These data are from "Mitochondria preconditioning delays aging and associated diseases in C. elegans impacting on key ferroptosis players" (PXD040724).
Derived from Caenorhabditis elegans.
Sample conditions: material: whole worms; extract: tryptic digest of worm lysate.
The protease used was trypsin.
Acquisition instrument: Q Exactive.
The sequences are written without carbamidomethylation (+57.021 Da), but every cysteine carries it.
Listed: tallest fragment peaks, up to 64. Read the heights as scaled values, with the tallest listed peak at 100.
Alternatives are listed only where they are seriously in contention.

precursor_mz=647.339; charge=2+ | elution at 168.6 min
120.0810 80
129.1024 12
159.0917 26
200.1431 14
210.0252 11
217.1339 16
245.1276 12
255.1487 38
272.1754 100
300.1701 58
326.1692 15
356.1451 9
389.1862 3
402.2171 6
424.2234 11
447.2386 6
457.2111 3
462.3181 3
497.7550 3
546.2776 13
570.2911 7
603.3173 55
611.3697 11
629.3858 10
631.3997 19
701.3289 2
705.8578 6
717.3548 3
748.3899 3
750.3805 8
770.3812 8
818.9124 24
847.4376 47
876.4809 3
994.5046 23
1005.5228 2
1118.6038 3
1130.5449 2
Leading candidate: WLFPFPVEMK
Match confidence: 90%
Elemental formula: C66H92N12O13S
Monoisotopic mass: 1292.6628 Da
Matched intensity: 72%
Backbone bonds with an ion: 4 of 9
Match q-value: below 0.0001
From protein: Beta-hexosaminidase A (hex-1, Q22492)
Position in protein: 79-88
Ions assigned: 120.0810 is F immonium, 129.1024 is y1-H2O, 159.0917 is W immonium, 217.1339 is int. FP-CO, 245.1276 is int. FP, 272.1754 is a2, 300.1701 is b2, 326.1692 is int. PVE, 389.1862 is y3-H2O, 424.2234 is y7++, 447.2386 is b3, 457.2111 is int. PVEM, 497.7550 is y8++, 570.2911 is int. PFPVE, 603.3173 is y5, 701.3289 is int. PFPVEM, 750.3805 is y6, 847.4376 is y7, 994.5046 is y8
Looks chimeric with: ASFPEEYLEKVEEMLK (3+), giving 748.3899 is y6, 876.4809 is y7, 1005.5228 is y8, 1118.6038 is y9